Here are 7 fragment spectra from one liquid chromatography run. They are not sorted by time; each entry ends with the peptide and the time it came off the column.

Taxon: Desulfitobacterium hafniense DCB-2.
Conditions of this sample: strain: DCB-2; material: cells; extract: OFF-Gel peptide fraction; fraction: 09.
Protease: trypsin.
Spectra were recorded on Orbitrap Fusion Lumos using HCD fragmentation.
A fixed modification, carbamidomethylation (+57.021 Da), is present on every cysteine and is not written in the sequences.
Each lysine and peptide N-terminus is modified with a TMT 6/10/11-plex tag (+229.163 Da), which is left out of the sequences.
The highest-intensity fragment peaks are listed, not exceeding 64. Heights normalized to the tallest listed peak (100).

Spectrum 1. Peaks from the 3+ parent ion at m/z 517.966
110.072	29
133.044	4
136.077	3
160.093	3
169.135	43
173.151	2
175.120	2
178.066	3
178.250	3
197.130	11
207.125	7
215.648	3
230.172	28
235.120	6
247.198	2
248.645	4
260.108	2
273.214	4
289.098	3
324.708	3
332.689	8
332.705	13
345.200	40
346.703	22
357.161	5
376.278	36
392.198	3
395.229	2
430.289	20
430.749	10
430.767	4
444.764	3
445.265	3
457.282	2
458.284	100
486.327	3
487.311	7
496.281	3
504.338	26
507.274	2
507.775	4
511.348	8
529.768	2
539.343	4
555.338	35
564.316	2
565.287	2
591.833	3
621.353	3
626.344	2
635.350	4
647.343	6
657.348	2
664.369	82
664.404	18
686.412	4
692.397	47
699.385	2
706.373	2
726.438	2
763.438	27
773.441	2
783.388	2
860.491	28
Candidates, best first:
1. DIPHPVCQK: 99%
Fragment matches: imm. H = 110.07 | imm. C(cam) = 133.04 | internal-PV-28 = 169.14 | internal-PV = 197.13 | internal-PH-28 = 207.13 | whole tag = 230.17 | internal-PH = 235.12 | internal-VC = 260.11 | internal-CQ = 289.10 | y3^2+ = 332.69 | b1 = 345.20 | b4^2+ = 346.70 | internal-PVC = 357.16 | y1 = 376.28 | b5^2+ = 395.23 | a2 = 430.29 | y5^2+ = 430.75 | b6^2+ = 444.76 | b6^2+ isotope = 445.27 | b2 = 458.28 | y2-18 = 486.33 | y2-17 = 487.31 | y2 = 504.34 | b3 = 555.34 | y3-17 = 647.34 | y3 = 664.37 | a4 = 664.40 | b4 = 692.40 | y4 = 763.44 | y5 = 860.49
RT (min): 63.8

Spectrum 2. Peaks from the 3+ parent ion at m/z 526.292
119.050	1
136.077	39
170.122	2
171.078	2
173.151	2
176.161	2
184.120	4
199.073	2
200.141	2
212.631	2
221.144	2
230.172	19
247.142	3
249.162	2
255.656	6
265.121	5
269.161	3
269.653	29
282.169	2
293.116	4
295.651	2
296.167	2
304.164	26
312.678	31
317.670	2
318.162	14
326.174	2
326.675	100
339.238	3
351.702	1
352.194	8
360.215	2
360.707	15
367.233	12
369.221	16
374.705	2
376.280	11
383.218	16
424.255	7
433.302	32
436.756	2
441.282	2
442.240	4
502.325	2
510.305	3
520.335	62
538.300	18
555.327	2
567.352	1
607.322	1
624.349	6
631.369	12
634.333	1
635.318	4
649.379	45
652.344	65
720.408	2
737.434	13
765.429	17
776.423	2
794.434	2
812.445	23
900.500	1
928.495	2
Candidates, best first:
1. HGNNLYESGK: 99%
Fragment matches: imm. Y = 136.08 | b1^2+ = 184.12 | b2^2+ = 212.63 | whole tag = 230.17 | internal-YE-28 = 265.12 | b3^2+ = 269.65 | internal-YE = 293.12 | b4-18^2+ = 317.67 | b4-17^2+ = 318.16 | b4^2+ = 326.68 | a1 = 339.24 | b1 = 367.23 | b5-17^2+ = 374.71 | y1 = 376.28 | b5^2+ = 383.22 | b2 = 424.26 | y2 = 433.30 | y3-18 = 502.33 | a3 = 510.31 | y3 = 520.34 | b3 = 538.30 | a4 = 624.35 | y4-18 = 631.37 | b4-18 = 634.33 | b4-17 = 635.32 | y4 = 649.38 | b4 = 652.34 | a5 = 737.43 | b5 = 765.43 | y5-18 = 794.43 | y5 = 812.45 | a6 = 900.50 | b6 = 928.50
RT (min): 53.4

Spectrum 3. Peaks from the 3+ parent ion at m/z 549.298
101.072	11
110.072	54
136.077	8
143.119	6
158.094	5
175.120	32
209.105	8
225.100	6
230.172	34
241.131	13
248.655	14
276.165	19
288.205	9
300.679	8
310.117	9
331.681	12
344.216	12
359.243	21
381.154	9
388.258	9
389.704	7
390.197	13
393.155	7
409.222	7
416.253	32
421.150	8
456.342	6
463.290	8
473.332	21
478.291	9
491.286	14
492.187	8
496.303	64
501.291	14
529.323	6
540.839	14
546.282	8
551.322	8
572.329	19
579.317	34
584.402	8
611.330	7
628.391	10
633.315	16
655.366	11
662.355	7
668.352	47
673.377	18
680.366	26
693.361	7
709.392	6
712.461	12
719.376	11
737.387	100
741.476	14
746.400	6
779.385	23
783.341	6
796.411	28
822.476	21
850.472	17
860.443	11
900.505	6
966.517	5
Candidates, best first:
1. WYTGLQGDHALR: 99%
Fragment matches: imm. Q = 101.07 | imm. H = 110.07 | imm. Y = 136.08 | y1-17 = 158.09 | y1 = 175.12 | internal-HA = 209.11 | whole tag = 230.17 | y4^2+ = 248.66 | y2 = 288.21 | internal-GDH = 310.12 | y3 = 359.24 | internal-GDHA = 381.15 | a1 = 388.26 | y7-18^2+ = 389.70 | y7-17^2+ = 390.20 | b1 = 416.25 | y4-18 = 478.29 | y4 = 496.30 | a2 = 551.32 | b2 = 579.32 | y5 = 611.33 | b3-18 = 662.36 | y6 = 668.35 | b3 = 680.37 | a4 = 709.39 | b4-18 = 719.38 | b4 = 737.39 | y7-17 = 779.39 | y7 = 796.41 | a5 = 822.48 | b5 = 850.47 | y9 = 966.52
RT (min): 79.5

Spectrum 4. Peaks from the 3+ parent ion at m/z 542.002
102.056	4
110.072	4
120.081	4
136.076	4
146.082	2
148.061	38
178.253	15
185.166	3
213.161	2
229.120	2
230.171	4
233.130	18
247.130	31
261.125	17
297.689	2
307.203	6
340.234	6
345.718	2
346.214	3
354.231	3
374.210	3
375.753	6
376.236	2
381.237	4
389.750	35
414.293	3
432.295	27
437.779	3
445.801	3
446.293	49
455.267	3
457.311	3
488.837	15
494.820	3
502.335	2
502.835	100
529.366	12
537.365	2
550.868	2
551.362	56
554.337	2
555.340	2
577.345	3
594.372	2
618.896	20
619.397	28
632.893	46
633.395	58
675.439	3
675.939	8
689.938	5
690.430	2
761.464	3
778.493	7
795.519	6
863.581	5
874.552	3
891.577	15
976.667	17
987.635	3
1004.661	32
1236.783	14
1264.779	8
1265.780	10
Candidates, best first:
1. ARHIALLPYIVE: 99%
Fragment matches: imm. E = 102.06 | imm. H = 110.07 | imm. Y = 136.08 | y1 = 148.06 | internal-IV-28 = 185.17 | internal-IV = 213.16 | y2-18 = 229.12 | whole tag = 230.17 | internal-PY-28 = 233.13 | y2 = 247.13 | internal-PY = 261.13 | b3^2+ = 297.69 | b4-17^2+ = 345.72 | b4^2+ = 354.23 | internal-LPY = 374.21 | b5-17^2+ = 381.24 | b5^2+ = 389.75 | b6-17^2+ = 437.78 | b6^2+ = 446.29 | b2 = 457.31 | b7^2+ = 502.84 | b8^2+ = 551.36 | b3-17 = 577.35 | b3 = 594.37 | b9^2+ = 632.89 | b9^2+ isotope = 633.40 | b4-17 = 690.43 | b5-17 = 761.46 | b5 = 778.49 | a6 = 863.58 | b6-17 = 874.55 | b6 = 891.58 | a7 = 976.67 | b7-17 = 987.64 | b7 = 1004.66 | a9 = 1236.78 | b9 = 1264.78 | b9 isotope = 1265.78
RT (min): 96.9

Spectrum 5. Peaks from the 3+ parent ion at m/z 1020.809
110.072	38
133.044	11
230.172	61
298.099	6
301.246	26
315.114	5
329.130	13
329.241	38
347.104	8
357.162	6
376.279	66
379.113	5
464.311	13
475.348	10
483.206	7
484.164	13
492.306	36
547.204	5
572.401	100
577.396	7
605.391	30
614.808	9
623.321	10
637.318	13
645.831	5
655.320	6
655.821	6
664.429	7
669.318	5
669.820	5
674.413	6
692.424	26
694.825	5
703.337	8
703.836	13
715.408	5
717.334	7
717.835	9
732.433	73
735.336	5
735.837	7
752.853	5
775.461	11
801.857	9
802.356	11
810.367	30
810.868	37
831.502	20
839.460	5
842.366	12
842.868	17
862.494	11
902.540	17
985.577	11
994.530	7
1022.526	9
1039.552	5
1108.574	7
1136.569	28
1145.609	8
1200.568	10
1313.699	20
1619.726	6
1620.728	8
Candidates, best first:
1. VYLSM(+15.99)SCNHCADPACM(+15.99)AVCPVK: 99%
Fragment matches: imm. H = 110.07 | imm. C(cam) = 133.04 | whole tag = 230.17 | internal-HC = 298.10 | a1 = 301.25 | internal-PAC = 329.13 | b1 = 329.24 | internal-CAD = 347.10 | internal-VCP = 357.16 | y1 = 376.28 | internal-ACM(+15.99) = 379.11 | a2 = 464.31 | y2 = 475.35 | internal-HCAD = 484.16 | b2 = 492.31 | internal-PACM(+15.99)A = 547.20 | y3 = 572.40 | a3 = 577.40 | b3 = 605.39 | a4 = 664.43 | b9^2+ = 669.32 | b9^2+ isotope = 669.82 | b4-18 = 674.41 | b4 = 692.42 | y4-17 = 715.41 | y4 = 732.43 | b5-64 = 775.46 | y5 = 831.50 | b5 = 839.46 | b12^2+ = 842.37 | b12^2+ isotope = 842.87 | b6-64 = 862.49 | y6 = 902.54 | y7-64 = 985.58 | b7-64 = 1022.53 | b8-64 = 1136.57 | y8-64 = 1145.61 | b8 = 1200.57 | y10-64 = 1313.70 | b12-64 = 1619.73 | b12-64 isotope = 1620.73
RT (min): 78.4

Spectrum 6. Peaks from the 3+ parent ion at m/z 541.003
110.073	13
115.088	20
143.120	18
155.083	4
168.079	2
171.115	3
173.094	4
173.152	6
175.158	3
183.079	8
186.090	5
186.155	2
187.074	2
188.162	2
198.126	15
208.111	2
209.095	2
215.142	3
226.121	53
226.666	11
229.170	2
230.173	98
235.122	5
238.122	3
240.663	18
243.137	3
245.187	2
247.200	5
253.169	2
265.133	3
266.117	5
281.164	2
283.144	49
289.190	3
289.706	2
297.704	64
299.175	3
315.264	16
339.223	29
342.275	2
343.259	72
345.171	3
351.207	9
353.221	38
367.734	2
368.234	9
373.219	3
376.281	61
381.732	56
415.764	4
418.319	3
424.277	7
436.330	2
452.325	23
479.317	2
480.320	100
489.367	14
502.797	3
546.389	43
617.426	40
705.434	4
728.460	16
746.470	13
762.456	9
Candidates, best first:
1. IHPQGIEAGLK: 99%
Fragment matches: imm. H = 110.07 | internal-GI-28 = 143.12 | internal-GI = 171.12 | internal-QG = 186.09 | internal-PQ-28 = 198.13 | internal-IE-28 = 215.14 | internal-PQ = 226.12 | whole tag = 230.17 | internal-HP = 235.12 | b2^2+ = 240.66 | internal-IE = 243.14 | y2^2+ = 245.19 | internal-PQG = 283.14 | b3^2+ = 289.19 | internal-QGI = 299.18 | a1 = 315.26 | b1 = 343.26 | b4^2+ = 353.22 | b5-17^2+ = 373.22 | y1 = 376.28 | b5^2+ = 381.73 | a2 = 452.33 | b2 = 480.32 | y2 = 489.37 | b7^2+ = 502.80 | y3 = 546.39 | y4 = 617.43 | b4 = 705.43 | y5-18 = 728.46 | y5 = 746.47 | b5 = 762.46
RT (min): 75.5

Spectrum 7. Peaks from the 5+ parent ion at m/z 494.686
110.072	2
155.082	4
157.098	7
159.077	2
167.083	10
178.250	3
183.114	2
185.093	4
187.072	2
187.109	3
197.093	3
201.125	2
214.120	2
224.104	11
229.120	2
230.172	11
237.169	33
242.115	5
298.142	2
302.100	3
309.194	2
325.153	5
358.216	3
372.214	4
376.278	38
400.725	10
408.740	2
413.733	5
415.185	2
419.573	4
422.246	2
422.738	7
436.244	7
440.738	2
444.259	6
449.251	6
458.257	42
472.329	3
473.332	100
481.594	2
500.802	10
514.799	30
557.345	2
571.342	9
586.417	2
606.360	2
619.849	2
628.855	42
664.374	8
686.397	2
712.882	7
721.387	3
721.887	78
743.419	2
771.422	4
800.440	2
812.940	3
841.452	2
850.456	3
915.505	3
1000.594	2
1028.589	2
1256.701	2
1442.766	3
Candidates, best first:
1. RGYHTAILDADVTGPSIPK: 99%
Fragment matches: imm. H = 110.07 | internal-GP = 155.08 | internal-PS-28 = 157.10 | internal-TG = 159.08 | internal-PS-18 = 167.08 | internal-VT-18 = 183.11 | internal-PS = 185.09 | internal-DA = 187.07 | internal-VT = 201.13 | internal-GPS-18 = 224.10 | internal-LD = 229.12 | whole tag = 230.17 | y2^2+ = 237.17 | internal-GPS = 242.12 | internal-DAD = 302.10 | b4^2+ = 372.21 | y1 = 376.28 | b5-18^2+ = 413.73 | internal-LDAD = 415.19 | b9^3+ = 419.57 | b5^2+ = 422.74 | b6-18^2+ = 449.25 | b6^2+ = 458.26 | y2 = 473.33 | b11^3+ = 481.59 | b7^2+ = 514.80 | b8^2+ = 571.34 | y3 = 586.42 | b3 = 606.36 | b9-18^2+ = 619.85 | b9^2+ = 628.86 | b10^2+ = 664.37 | b11-18^2+ = 712.88 | b11^2+ = 721.89 | b4 = 743.42 | b12^2+ = 771.42 | b13-18^2+ = 812.94 | b14-18^2+ = 841.45 | b14^2+ = 850.46 | b6 = 915.51 | a7 = 1000.59 | b7 = 1028.59 | b9 = 1256.70 | b11 = 1442.77
RT (min): 81.6